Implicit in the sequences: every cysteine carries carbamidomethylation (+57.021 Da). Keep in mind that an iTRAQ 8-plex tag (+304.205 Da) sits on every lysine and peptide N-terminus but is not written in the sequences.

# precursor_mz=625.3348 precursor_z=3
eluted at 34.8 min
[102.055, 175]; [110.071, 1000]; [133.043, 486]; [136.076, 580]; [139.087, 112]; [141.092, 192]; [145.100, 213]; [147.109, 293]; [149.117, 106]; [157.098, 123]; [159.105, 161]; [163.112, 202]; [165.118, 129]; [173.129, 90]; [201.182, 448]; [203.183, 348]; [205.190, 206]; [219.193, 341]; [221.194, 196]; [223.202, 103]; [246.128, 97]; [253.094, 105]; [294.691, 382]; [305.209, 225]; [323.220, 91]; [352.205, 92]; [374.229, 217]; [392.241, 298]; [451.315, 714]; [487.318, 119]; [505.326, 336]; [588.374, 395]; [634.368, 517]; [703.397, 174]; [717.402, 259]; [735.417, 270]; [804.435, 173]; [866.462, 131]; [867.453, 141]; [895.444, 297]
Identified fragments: {"y1 +K": 451.315, "y2 +H": 588.374, "y2++": 294.691, "y3 +D": 703.397, "y3++": 352.205, "y4 +Y": 866.462, "b1 +S": 392.241, "b2 +L": 505.326, "b3 +E": 634.368, "b4 +T": 735.417, "b5 +C": 895.444, "b2-H2O": 487.318, "b4-H2O": 717.402, "a5": 867.453, "internal DH": 253.094, "Imm-E": 102.055, "Imm-H": 110.071, "Imm-C(cam)": 133.043, "Imm-Y": 136.076, "cleaved tag": 305.209}
Best match: SLETCLYDHK [0.99]
Calculated monoisotopic mass: 1872.9865 Da | Precursor error: -2.1 ppm | Intensity explained: 64% | Bond coverage: 9 of 9 | Order taken from the database: none

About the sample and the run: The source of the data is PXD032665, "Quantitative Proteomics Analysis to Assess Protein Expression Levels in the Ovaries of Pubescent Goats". Taxon: Capra hircus. Conditions of this sample: strain: Anhui white goat; material: ovary; itraq mix: prepubertal and pubertal ovaries. Digestion: trypsin. Data were collected on Q Exactive HF.